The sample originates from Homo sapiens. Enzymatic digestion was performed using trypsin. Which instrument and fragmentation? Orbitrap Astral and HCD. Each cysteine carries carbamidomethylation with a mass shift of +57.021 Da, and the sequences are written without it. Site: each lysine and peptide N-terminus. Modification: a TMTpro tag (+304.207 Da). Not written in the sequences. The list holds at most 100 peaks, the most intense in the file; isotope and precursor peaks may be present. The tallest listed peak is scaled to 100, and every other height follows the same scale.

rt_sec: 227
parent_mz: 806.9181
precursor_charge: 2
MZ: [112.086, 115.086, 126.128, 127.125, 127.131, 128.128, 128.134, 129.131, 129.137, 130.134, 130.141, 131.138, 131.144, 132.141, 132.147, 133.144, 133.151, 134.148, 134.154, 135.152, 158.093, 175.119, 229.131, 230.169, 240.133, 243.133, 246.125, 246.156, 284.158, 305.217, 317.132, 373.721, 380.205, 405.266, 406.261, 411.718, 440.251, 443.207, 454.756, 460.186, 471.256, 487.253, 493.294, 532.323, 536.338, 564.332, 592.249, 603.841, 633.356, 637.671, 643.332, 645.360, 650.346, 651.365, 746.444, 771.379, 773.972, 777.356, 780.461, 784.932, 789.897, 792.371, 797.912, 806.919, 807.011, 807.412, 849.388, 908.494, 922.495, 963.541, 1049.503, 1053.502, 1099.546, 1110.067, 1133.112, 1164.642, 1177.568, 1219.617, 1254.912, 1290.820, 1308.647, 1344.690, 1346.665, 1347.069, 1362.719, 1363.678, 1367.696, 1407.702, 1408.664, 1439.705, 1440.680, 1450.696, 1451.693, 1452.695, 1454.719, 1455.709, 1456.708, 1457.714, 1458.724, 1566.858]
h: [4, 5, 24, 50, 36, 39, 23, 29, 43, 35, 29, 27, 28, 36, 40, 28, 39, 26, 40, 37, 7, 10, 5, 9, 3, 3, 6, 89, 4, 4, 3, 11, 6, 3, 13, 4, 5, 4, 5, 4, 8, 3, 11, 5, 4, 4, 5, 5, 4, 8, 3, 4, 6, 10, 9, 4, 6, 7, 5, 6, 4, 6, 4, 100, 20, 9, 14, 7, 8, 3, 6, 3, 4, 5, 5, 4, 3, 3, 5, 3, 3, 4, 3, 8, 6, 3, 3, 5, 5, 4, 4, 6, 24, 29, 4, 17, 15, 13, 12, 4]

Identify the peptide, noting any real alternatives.
TSASIGSLCADAR
Certainty: secure

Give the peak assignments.
- p++, 806.92
- y2+, 246.16
- tag reporter, 127.13
- tag reporter, 129.14
- tag reporter, 132.15
- tag reporter, 134.15
- tag reporter, 133.15
- tag reporter, 128.13
- tag reporter, 135.15
- tag reporter, 127.13
- tag reporter, 132.14
- tag reporter, 130.13
- tag reporter, 129.13
- tag reporter, 130.14
- tag reporter, 131.14
- tag reporter, 133.14
- tag reporter, 131.14
- tag reporter, 134.15
- tag reporter, 126.13
- tag reporter, 128.13
- y8+, 849.39
- b1+, 406.26
- b2+, 493.29
- y1+, 175.12
- b4+, 651.37
- b5-H2O+, 746.44
- y1-NH3+, 158.09
- b7+, 908.49
- y7+, 792.37
- y10+, 1049.50
- y5+, 592.25
- y2-NH3+, 229.13
- a3+, 536.34
- tag ion, 305.22
- immonium R-NH3, 112.09
- b4-H2O+, 633.36
- LCAD internal, 460.19
- p-H2O++, 797.91
- b3+, 564.33

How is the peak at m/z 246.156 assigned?
It is y2+ at m/z 246.156: the last 2 residues (AR), charge 1+.

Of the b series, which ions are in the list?
b1, b2, b3, b4 and b7.